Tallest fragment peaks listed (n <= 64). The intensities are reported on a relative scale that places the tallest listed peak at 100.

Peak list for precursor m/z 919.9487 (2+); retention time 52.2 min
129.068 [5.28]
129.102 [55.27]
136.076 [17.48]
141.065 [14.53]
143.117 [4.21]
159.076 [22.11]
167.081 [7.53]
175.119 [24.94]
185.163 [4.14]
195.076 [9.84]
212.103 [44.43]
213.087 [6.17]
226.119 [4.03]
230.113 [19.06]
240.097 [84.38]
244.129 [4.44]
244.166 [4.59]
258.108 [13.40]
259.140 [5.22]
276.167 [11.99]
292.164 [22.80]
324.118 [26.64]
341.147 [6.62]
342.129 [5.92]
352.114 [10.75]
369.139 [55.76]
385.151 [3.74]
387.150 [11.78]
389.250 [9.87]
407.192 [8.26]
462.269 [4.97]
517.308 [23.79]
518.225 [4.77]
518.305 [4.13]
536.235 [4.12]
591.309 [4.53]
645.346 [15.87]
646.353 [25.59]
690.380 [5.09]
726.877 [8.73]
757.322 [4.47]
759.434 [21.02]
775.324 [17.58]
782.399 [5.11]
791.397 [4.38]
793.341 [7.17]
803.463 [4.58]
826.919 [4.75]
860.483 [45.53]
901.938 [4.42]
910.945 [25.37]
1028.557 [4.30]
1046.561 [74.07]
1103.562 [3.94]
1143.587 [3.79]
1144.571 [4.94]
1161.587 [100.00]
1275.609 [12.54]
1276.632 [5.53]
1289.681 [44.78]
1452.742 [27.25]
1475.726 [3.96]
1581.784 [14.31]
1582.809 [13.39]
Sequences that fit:
1. (+57.02)-EAEYKDWTIEQITR - fair
2. E(+57.02)AEYKDWTIEQITR - speculative
Measured neutral mass: 1837.883 Da
Peak annotations under the best match: 175.119 (y(1) +R), 276.167 (y(2) +T), 389.250 (y(3) +I), 517.308 (y(4) +Q), 646.353 (y(5) +E), 759.434 (y(6) +I), 860.483 (y(7) +T), 1046.561 (y(8) +W), 1161.587 (y(9) +D), 1289.681 (y(10) +K), 645.346 (y(10)(2+)), 1452.742 (y(11) +Y), 726.877 (y(11)(2+)), 1581.784 (y(12) +E), 791.397 (y(12)(2+)), 826.919 (y(13)(2+) +A), 258.108 (b(2) +(+57.02)-EA), 387.150 (b(3) +E), 793.341 (b(6) +YKD), 259.140 (y(2)-17), 1028.557 (y(8)-18), 1143.587 (y(9)-18), 1144.571 (y(9)-17), 782.399 (y(12)-18(2+)), 240.097 (b(2)-18), 369.139 (b(3)-18), 775.324 (b(6)-18), 159.076 (a(1)), 230.113 (a(2)), 910.945 (parent-18(2+)), 244.129 (int(KD)), 292.164 (int(YK)), 407.192 (int(YKD)), 536.235 (int(EYKD)), 136.076 (Y immonium)

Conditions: The biological source of the sample is Escherichia coli. Peptides were generated by digestion with trypsin. Note that the data were acquired on Q Exactive with HCD fragmentation.